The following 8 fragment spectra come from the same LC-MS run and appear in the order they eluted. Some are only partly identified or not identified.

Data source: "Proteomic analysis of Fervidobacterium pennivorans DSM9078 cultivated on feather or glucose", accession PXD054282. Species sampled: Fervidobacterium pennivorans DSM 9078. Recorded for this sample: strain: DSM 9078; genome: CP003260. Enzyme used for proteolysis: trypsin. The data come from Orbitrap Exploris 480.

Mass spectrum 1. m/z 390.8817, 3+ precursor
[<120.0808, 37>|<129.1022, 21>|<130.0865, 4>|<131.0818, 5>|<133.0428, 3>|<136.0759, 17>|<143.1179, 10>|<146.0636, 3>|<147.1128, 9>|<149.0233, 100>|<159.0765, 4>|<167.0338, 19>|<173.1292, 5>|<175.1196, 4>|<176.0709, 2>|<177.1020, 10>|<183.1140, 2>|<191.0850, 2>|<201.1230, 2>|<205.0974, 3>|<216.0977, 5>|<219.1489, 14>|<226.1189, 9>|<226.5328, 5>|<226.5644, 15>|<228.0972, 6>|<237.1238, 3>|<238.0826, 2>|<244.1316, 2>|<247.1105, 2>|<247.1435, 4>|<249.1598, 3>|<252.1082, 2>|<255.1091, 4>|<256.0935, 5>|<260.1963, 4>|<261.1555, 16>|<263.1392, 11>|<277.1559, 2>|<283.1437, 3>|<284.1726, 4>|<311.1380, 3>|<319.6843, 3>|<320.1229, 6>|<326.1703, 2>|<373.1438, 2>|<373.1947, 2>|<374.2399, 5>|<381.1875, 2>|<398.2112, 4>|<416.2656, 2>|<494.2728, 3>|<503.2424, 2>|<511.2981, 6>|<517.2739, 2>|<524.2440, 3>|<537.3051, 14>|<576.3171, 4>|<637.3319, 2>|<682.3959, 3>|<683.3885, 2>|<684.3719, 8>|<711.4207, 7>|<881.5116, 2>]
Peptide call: MSAGISIINHK
Certainty: high
PTMs: none; Backbone bonds with an ion: 6 of 10
Annotated peaks:
129.1022: y1-18
147.1128: y1
711.4207: y6
511.2981: y4
284.1726: y2
130.0865: y1-17
398.2112: y3
494.2728: y4-17
381.1875: y3-17
881.5116: y8
191.0850: a2

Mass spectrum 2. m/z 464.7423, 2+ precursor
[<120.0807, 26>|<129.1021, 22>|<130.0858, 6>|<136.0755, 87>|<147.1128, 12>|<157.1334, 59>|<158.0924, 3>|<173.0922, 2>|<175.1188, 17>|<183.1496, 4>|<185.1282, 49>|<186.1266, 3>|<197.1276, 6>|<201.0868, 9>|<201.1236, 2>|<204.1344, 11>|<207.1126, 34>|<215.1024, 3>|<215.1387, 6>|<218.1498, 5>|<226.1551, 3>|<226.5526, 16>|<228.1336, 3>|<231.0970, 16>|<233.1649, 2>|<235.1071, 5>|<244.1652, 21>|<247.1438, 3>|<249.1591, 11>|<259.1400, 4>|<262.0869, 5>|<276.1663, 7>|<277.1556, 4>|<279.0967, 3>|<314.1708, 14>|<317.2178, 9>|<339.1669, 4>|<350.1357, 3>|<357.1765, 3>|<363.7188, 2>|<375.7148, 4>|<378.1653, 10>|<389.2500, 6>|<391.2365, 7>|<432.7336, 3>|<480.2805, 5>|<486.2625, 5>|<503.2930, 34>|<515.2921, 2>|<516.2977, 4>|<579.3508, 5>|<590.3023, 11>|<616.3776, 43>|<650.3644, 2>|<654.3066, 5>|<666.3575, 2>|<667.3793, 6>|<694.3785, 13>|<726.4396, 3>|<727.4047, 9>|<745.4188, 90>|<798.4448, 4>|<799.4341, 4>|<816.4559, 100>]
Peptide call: AYDVYLGK
Certainty: high
PTMs: none; Backbone bonds with an ion: 6 of 7
Annotated peaks:
136.0755: Imm-Y
207.1126: a2
129.1021: y1-18
694.3785: y6
147.1128: y1
204.1344: y2
378.1653: internal YDV
317.2178: y3
130.0858: y1-17
235.1071: b2
579.3508: y5
480.2805: y4
350.1357: b3

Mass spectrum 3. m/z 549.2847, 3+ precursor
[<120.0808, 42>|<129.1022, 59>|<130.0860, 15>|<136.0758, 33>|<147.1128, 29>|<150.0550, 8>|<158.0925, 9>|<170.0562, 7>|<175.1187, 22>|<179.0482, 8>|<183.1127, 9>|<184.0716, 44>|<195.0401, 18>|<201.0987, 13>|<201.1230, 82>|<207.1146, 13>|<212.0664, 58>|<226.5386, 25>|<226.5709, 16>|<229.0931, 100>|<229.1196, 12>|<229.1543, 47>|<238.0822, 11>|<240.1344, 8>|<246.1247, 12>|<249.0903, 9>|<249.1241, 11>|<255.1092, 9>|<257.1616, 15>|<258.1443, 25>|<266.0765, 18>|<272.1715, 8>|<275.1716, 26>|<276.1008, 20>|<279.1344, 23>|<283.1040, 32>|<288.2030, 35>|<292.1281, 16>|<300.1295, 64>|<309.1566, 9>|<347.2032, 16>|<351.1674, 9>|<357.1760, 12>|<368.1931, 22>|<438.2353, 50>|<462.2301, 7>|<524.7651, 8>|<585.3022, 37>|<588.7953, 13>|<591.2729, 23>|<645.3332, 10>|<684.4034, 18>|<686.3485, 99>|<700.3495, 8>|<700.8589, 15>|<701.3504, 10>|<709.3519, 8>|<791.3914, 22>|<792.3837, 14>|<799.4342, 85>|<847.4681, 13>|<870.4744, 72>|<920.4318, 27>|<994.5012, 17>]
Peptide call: DIQLGAKESIEDTAR
Certainty: very high
PTMs: none; Backbone bonds with an ion: 10 of 14
Annotated peaks:
686.3485: y6-18
201.1230: a2
920.4318: y8
591.2729: y5
791.3914: y7
175.1187: y1
347.2032: y3
257.1616: internal GAK
588.7953: y11^2+
229.1196: b2
357.1760: b3
645.3332: y12^2+
158.0925: y1-17
524.7651: y9^2+
462.2301: y4

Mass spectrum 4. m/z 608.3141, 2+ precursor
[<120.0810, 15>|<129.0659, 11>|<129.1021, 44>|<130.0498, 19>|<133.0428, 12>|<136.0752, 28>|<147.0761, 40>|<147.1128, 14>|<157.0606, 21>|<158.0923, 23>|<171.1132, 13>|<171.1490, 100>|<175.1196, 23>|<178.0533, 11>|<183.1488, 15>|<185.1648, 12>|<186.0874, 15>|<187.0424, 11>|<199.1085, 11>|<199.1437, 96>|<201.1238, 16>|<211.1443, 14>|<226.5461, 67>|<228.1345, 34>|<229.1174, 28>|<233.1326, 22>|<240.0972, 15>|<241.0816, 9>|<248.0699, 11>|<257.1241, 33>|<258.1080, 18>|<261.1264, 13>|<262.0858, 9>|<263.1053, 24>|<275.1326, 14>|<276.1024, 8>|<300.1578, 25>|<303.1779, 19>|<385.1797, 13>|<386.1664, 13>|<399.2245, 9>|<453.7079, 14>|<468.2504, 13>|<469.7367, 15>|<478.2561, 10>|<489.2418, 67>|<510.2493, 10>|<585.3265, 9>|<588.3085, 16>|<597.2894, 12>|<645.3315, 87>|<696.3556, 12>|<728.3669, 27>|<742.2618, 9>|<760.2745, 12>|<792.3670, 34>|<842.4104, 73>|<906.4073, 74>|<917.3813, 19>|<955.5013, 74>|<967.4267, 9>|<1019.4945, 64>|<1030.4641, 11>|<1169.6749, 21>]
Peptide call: VEAVESVVQQQ
Certainty: high
PTMs: none; Backbone bonds with an ion: 5 of 10
Annotated peaks:
147.0761: y1
257.1241: y2-18
229.1174: b2
300.1578: b3
130.0498: y1-17
258.1080: y2-17
201.1238: a2
275.1326: y2
386.1664: y3-17
385.1797: y3-18
696.3556: b7-18
597.2894: b6-18
129.0659: y1-18
510.2493: b5-18
399.2245: b4

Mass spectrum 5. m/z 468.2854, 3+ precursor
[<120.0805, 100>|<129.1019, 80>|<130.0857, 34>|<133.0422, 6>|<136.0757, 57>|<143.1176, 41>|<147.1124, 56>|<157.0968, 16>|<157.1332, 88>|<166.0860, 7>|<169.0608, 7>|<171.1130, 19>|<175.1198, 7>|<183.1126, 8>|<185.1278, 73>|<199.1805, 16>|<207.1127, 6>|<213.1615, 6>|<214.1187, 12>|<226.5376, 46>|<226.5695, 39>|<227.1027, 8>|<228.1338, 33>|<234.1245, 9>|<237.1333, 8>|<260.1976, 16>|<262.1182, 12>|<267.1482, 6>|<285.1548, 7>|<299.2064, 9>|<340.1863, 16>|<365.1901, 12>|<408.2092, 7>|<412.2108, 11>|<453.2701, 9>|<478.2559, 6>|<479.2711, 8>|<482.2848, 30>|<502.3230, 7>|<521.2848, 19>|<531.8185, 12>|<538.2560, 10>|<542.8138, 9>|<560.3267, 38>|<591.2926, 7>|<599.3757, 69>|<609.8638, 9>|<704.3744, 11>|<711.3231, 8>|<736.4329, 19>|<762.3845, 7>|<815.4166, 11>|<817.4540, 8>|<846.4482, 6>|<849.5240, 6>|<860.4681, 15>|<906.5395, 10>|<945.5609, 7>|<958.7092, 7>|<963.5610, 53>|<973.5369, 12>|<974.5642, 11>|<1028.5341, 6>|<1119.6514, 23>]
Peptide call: IAVGVGGLHPEIIK
Certainty: very high
PTMs: none; Backbone bonds with an ion: 11 of 13
Annotated peaks:
157.1332: a2
129.1019: y1-18
185.1278: b2
599.3757: y5
147.1124: y1
963.5610: y9
143.1176: internal AV-28
560.3267: y11^2+
130.0857: y1-17
228.1338: internal AVG
482.2848: y9^2+
1119.6514: y11
171.1130: internal AV
736.4329: y6
340.1863: internal PEI
260.1976: y2
157.0968: internal VG
531.8185: y10^2+
365.1901: internal GGLH
214.1187: internal GVG
906.5395: y8
609.8638: y12^2+
453.2701: internal PEII
227.1027: internal PE
502.3230: y4
849.5240: y7

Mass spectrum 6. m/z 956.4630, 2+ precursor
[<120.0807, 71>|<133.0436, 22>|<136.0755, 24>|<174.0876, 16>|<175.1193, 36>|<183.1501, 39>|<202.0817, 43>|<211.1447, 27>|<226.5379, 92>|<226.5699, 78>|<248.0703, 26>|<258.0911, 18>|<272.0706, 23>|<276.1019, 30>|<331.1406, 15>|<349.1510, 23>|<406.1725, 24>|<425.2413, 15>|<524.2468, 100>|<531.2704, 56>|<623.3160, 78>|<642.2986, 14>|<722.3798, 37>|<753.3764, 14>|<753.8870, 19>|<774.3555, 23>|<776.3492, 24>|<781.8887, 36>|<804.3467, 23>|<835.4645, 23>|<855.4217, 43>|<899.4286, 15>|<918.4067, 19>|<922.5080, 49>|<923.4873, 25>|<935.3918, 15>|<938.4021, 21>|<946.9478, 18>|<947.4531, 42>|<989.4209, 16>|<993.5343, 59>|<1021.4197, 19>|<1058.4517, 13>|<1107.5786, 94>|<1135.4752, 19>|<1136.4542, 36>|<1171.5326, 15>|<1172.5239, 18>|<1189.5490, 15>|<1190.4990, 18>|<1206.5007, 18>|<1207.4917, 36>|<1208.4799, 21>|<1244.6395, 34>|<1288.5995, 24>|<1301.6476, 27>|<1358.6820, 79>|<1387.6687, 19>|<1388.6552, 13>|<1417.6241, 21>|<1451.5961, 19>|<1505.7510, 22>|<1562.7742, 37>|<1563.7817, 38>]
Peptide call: NSFGFGGHNASLVVGRYE at M+1
Certainty: very high
PTMs: none; Backbone bonds with an ion: 13 of 17
Annotated peaks:
524.2468: y4
1107.5786: y10
1358.6820: y13
623.3160: y5
120.0807: Imm-F
993.5343: y9
922.5080: y8
202.0817: b2
855.4217: y16^2+
947.4531: precursor-17^2+
1563.7817: y15 13C
722.3798: y6
1562.7742: y15
781.8887: y15^2+
1244.6395: y11
1301.6476: y12
1288.5995: b13
136.0755: Imm-Y
406.1725: b4
776.3492: a8
804.3467: b8
349.1510: b3
835.4645: y7
1505.7510: y14
1387.6687: b14
946.9478: precursor-18^2+
1172.5239: b12-17
989.4209: b10
174.0876: a2
1189.5490: b12
331.1406: b3-18
1171.5326: b12-18
753.3764: y14^2+
1058.4517: b11-18

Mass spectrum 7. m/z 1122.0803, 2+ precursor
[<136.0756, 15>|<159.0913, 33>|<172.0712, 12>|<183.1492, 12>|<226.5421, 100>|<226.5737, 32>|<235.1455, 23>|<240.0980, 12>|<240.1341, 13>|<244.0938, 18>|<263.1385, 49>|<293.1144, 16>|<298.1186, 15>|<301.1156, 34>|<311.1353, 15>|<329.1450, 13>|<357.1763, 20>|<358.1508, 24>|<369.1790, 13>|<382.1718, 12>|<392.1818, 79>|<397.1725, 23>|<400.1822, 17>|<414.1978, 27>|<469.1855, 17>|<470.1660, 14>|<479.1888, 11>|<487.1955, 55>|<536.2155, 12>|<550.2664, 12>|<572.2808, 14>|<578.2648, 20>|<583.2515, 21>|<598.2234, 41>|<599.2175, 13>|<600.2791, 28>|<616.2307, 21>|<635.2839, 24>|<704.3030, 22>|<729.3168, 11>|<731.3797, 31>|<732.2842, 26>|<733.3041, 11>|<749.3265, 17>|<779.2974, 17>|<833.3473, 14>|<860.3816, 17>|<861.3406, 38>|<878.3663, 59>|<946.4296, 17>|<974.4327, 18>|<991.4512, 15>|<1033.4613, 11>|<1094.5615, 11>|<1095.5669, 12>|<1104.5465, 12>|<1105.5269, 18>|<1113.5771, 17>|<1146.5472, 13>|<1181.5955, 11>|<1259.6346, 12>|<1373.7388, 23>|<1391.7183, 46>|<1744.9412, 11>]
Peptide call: EQAAVEVQKLLTEYGC[Carbamidomethyl]YIK at M+1
Certainty: moderate
Annotated peaks:
400.1822: b4
311.1353: b3-18
136.0756: Imm-Y
329.1450: b3
1146.5472: y9
1259.6346: y10
240.0980: b2-18
382.1718: b4-18
1033.4613: y8

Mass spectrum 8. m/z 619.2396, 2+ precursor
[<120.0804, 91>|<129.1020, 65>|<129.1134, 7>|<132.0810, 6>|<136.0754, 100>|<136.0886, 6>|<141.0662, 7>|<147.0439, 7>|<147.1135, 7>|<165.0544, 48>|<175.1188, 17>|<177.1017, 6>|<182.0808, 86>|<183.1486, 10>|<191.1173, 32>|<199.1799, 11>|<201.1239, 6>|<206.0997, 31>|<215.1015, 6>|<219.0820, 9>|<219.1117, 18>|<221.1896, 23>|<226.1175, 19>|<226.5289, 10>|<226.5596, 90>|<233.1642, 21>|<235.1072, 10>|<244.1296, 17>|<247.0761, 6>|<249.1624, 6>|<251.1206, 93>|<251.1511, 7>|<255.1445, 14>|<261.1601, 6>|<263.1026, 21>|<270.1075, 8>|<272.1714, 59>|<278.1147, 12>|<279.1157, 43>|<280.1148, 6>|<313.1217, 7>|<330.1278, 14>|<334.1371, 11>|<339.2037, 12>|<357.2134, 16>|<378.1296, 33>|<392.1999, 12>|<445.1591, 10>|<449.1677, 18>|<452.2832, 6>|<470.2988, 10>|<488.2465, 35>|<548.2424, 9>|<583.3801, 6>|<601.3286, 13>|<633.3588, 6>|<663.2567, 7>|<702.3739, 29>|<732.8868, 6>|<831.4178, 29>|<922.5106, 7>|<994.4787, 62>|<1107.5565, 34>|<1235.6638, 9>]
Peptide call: AFDDVDFDMY
Certainty: high
PTMs: none; Backbone bonds with an ion: 7 of 9
Annotated peaks:
136.0754: Imm-Y
120.0804: Imm-F
182.0808: y1
378.1296: internal FDD
191.1173: a2
219.1117: b2
449.1677: b4
330.1278: internal DDV
334.1371: b3
445.1591: internal DDVD
548.2424: b5
313.1217: y2
663.2567: b6